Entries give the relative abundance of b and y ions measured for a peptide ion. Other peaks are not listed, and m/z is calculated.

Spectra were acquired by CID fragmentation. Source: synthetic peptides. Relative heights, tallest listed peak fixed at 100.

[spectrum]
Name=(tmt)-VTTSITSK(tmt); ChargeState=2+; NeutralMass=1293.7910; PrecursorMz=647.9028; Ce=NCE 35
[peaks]
329.239 -> 36 <b1>
376.276 -> 42 <y1>
430.286 -> 17 <b2>
463.308 -> 23 <y2>
531.334 -> 19 <b3>
564.355 -> 49 <y3>
618.366 -> 32 <b4>
677.440 -> 21 <y4>
731.450 -> 23 <b5>
764.472 -> 33 <y5>
832.498 -> 15 <b6>
865.519 -> 35 <y6>
919.530 -> 17 <b7>
966.567 -> 100 <y7>

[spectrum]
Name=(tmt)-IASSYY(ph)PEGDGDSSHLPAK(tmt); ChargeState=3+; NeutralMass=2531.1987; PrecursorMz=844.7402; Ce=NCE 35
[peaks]
343.254 -> 4 <b1>
376.276 -> 40 <y1>
397.758 -> 4 <y5²⁺>
414.291 -> 4 <b2>
441.274 -> 2 <y6²⁺>
447.313 -> 7 <y2>
484.790 -> 5 <y7²⁺>
501.323 -> 9 <b3>
542.303 -> 1 <y8²⁺>
544.366 -> 100 <y3>
570.814 -> 26 <y9²⁺>
588.355 -> 9 <b4>
628.328 -> 4 <y10²⁺>
656.838 -> 10 <y11²⁺>
657.450 -> 28 <y4>
721.360 -> 13 <y12²⁺>
751.419 -> 13 <b5>
769.886 -> 19 <y13²⁺>
794.509 -> 24 <y5>
881.541 -> 4 <y6>
891.401 -> 5 <y14²⁺>
938.385 -> 30 <b15²⁺>
968.573 -> 3 <y7>
972.933 -> 10 <y15²⁺>
994.448 -> 53 <b6>
1016.449 -> 8 <y16²⁺>
1043.454 -> 4 <b17²⁺>
1059.965 -> 3 <y17²⁺>
1078.972 -> 8 <b18²⁺>
1083.600 -> 6 <y8>
1095.483 -> 9 <y18²⁺>
1140.621 -> 9 <y9>
1220.544 -> 7 <b8>
1277.565 -> 3 <b9>
1312.669 -> 6 <y11>
1392.592 -> 9 <b10>
1441.712 -> 2 <y12>
1449.614 -> 1 <b11>
1564.641 -> 6 <b12>

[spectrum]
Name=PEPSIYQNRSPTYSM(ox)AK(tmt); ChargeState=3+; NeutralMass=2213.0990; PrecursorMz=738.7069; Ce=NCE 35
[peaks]
227.103 -> 6 <b2>
376.276 -> 12 <y1>
447.313 -> 16 <y2>
521.776 -> 12 <y7²⁺>
524.271 -> 3 <b5>
565.292 -> 6 <y8²⁺>
594.348 -> 6 <y3>
643.342 -> 6 <y9²⁺>
681.380 -> 22 <y4>
685.839 -> 12 <b12²⁺>
687.335 -> 6 <b6>
700.364 -> 22 <y10²⁺>
764.393 -> 22 <y11²⁺>
767.370 -> 6 <b13²⁺>
815.393 -> 6 <b7>
844.444 -> 6 <y5>
845.925 -> 41 <y12²⁺>
884.404 -> 6 <b15²⁺>
902.467 -> 16 <y13²⁺>
919.923 -> 3 <b16²⁺>
945.491 -> 9 <y6>
994.509 -> 100 <y15²⁺>
1059.030 -> 3 <y16²⁺>
1172.569 -> 3 <b10>

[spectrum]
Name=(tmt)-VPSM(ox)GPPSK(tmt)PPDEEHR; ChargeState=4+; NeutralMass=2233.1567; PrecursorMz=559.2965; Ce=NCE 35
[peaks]
312.178 -> 4 <y2>
329.239 -> 10 <b1>
412.889 -> 1 <y8³⁺>
440.201 -> 12 <y7²⁺>
441.220 -> 10 <y3>
474.251 -> 3 <y10³⁺>
506.602 -> 77 <y11³⁺>
513.323 -> 6 <b3>
525.609 -> 33 <y12³⁺>
570.263 -> 3 <y4>
574.621 -> 4 <y13³⁺>
603.631 -> 1 <y14³⁺>
618.830 -> 6 <y8²⁺>
635.982 -> 2 <y15³⁺>
660.359 -> 16 <b4>
662.346 -> 5 <y9²⁺>
678.391 -> 20 <b9²⁺>
687.356 -> 4 <b15³⁺>
710.873 -> 100 <y10²⁺>
717.380 -> 38 <b5>
759.399 -> 37 <y11²⁺>
782.343 -> 3 <y6>
787.910 -> 44 <y12²⁺>
832.958 -> 4 <b12²⁺>
879.396 -> 22 <y7>